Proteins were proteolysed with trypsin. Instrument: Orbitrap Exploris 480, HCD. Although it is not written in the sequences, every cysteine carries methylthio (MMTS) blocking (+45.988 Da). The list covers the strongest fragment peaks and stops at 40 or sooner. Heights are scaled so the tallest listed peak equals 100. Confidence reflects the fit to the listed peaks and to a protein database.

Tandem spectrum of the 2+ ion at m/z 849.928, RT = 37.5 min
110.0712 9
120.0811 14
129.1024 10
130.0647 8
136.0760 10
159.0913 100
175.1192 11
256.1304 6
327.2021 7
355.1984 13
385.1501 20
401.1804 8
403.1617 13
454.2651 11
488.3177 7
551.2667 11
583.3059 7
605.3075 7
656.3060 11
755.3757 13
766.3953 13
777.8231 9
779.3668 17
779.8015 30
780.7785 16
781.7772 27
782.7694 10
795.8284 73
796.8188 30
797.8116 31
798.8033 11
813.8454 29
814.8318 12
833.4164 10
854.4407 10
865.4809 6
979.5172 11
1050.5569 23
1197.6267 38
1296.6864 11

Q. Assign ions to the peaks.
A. 175.1192 is y1 +R | 488.3177 is y4 +TLV | 865.4809 is y7 +VYD | 979.5172 is y8 +N | 1050.5569 is y9 +A | 1197.6267 is y10 +F | 1296.6864 is y11 +V | 403.1617 is b3 +DTW | 385.1501 is b3-H2O | 120.0811 is imm F | 136.0760 is imm Y | 159.0913 is imm W

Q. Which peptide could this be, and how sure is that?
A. DTWVFANVYDTLVR (prob. 99%)